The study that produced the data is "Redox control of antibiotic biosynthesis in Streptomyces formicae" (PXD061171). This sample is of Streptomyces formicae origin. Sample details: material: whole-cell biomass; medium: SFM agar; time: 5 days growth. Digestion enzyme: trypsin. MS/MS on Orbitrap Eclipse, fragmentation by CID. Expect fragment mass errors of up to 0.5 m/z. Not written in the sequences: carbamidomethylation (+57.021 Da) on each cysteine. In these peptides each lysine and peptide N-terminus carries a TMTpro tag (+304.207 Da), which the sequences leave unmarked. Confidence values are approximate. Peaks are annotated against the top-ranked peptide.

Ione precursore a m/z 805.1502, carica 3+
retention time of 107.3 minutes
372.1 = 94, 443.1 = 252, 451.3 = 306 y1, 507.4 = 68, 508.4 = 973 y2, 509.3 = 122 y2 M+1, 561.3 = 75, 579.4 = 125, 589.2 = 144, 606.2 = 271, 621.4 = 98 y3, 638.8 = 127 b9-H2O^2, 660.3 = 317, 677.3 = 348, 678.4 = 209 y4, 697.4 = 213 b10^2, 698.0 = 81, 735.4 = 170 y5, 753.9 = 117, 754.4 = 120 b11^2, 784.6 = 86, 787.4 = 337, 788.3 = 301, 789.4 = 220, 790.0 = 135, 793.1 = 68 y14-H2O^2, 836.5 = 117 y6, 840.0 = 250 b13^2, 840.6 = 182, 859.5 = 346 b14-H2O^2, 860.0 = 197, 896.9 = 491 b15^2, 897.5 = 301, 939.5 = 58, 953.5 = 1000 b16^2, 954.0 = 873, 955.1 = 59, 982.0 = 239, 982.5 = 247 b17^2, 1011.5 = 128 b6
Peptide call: FFVLEAPSVVLATGGIGK
Estimated confidence: almost certain, 99%
Lower-ranked matches: n/a
Mods: only the fixed ones
Elemental formula: C102[13C]14H187N21[15N]4O29
Calculated monoisotopic mass: 2412.4278 Da
Precursor error: +0.4 ppm
Intensity explained: 51%
Backbone bonds with an ion: 9 of 17
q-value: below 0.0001
Protein match: Succinate dehydrogenase flavoprotein subunit (KY5_5206c, A0A291QFH3)
Position in protein: 202-219
Precursor neutral mass: 2412.429 Da
Residues whose order the peaks leave open: F1-A6, P7-V10